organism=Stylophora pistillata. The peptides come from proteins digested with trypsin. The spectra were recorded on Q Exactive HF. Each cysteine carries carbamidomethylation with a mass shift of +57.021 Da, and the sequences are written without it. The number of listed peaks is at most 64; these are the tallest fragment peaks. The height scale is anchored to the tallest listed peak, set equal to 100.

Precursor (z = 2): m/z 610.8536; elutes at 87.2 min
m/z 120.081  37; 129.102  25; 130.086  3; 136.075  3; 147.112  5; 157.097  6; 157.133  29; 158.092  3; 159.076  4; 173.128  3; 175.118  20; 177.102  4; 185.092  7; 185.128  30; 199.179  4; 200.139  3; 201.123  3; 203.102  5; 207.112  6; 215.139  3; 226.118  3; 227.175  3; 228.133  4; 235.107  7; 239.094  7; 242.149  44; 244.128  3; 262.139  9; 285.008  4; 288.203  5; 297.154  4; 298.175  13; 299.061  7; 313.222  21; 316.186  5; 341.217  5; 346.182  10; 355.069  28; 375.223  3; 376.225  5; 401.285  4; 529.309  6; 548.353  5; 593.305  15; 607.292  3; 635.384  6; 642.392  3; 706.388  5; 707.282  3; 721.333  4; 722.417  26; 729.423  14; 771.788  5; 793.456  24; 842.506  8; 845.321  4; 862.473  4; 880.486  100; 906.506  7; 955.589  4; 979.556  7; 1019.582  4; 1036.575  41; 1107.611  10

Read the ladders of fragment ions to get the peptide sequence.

The precursor m/z of 610.8536 at charge 2+ translates to a neutral mass of 1219.693 Da.

y series, read from the C-terminus, starting from water plus a proton (19.018):
y1 175.118: +156.100 = R
y2 288.203: +113.085 = L/I
y3 401.285: +113.082 = L/I
y4 548.353: +147.068 = F
y5 635.384: +87.031 = S
y6 722.417: +87.033 = S
y7 793.456: +71.039 = A
y8 880.486: +87.030 = S
y9 979.556: +99.070 = V
y10 1036.575: +57.019 = G
y11 1107.611: +71.036 = A
Step from the final y ion to the whole peptide (MH+): 113.09 = L/I

The b-ion series, read from the N-terminus, with a start of 1.007 (one proton):
b2 185.128: +184.121 = perhaps A + L/I (order unknown)
b3 242.149: +57.021 = G
b4 341.217: +99.068 = V

Matched peptide: LAGVSASSFIIR. Calculated mass: 1219.692 Da. Caveat: nothing in these steps tells L from I.

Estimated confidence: confident
Interpreted peaks: imm. F at 120.08, int(GV-CO) at 129.10, int(GV) at 157.10, a2+ at 157.13, y1-NH3+ at 158.09, int(SA) at 159.08, y1+ at 175.12, b2+ at 185.13, int(II-CO) at 199.18, int(SF-CO) at 207.11, int(GVS-H2O) at 226.12, int(II) at 227.18, int(AGV) at 228.13, int(SF) at 235.11, b3+ at 242.15, int(GVS) at 244.13, y2+ at 288.20, a4+ at 313.22, b4+ at 341.22, y3+ at 401.29, y4+ at 548.35, y5+ at 635.38, y6+ at 722.42, y7+ at 793.46, y8-H2O+ at 862.47, y8+ at 880.49, y9+ at 979.56, y10+ at 1036.58, y11+ at 1107.61